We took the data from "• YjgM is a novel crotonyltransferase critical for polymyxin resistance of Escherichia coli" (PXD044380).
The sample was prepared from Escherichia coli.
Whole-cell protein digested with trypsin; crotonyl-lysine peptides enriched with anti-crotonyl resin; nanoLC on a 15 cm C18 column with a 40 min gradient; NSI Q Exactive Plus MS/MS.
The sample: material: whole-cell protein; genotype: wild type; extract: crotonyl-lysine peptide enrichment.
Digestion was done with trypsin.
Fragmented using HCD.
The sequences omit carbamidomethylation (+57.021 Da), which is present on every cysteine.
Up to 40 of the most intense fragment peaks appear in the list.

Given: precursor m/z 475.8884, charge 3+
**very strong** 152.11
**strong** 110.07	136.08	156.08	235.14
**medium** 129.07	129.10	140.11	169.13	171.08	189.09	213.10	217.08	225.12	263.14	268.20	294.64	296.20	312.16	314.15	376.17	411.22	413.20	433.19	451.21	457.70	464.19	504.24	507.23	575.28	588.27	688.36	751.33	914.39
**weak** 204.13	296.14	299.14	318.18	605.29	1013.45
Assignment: TDK(cr)VYYHHTGH, probability 90%
Molecular formula: C65H88N18O19
Calculated mass: 1424.6473 Da
Error: -2.8 ppm
Explained intensity: 65%
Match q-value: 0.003
Source protein: Large ribosomal subunit protein uL13 (rplM, P0AA12)
Location: 70-80
Peptide ends: one end was not made by the enzyme
Stretches of unproven order: T1-D2
Fragment ions: imm. Y at 136.08; imm. H at 110.07; VY-CO internal at 235.14; y(1) at 156.08; y(4) at 451.21; K(cr)V-CO internal at 268.20; DK(cr) internal at 312.16; y(7) at 914.39; VY internal at 263.14; y(7)++ at 457.70; y(5) at 588.27; y(3) at 314.15; a(2) at 189.09; y(2) at 213.10; b(3) at 413.20; y(4)-H2O at 433.19; y(5)++ at 294.64; y(6) at 751.33; b(2) at 217.08; y(8)++ at 507.23; DK(cr)V internal at 411.22; y(6)++ at 376.17; K(cr)V internal at 296.20; YYH internal at 464.19; y(9)++ at 605.29; y(8) at 1013.45; y(3)-H2O at 296.14